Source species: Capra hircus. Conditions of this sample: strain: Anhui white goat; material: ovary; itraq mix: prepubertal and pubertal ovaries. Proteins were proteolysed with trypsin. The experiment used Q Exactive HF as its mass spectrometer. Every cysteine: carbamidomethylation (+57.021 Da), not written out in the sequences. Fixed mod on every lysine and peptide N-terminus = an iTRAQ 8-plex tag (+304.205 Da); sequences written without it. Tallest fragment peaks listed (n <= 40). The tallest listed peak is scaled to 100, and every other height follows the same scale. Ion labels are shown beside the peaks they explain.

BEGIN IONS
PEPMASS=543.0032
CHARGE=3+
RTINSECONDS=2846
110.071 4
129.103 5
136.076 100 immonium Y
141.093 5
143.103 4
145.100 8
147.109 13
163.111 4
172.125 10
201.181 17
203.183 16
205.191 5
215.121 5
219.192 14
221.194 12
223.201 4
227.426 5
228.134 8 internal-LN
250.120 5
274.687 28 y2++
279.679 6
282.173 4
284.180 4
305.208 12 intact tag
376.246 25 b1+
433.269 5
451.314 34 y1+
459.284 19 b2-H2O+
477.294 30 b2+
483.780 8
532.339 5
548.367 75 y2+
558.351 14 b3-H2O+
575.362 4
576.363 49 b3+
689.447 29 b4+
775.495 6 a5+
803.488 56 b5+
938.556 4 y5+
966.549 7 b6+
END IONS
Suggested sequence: ATVLNYLPK (prob. 0.99)
Calculated monoisotopic mass: 1625.9966 Da; Matched intensity: 74%; Bonds covered: 8 of 8; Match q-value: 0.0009; Order not shown by the fragments: none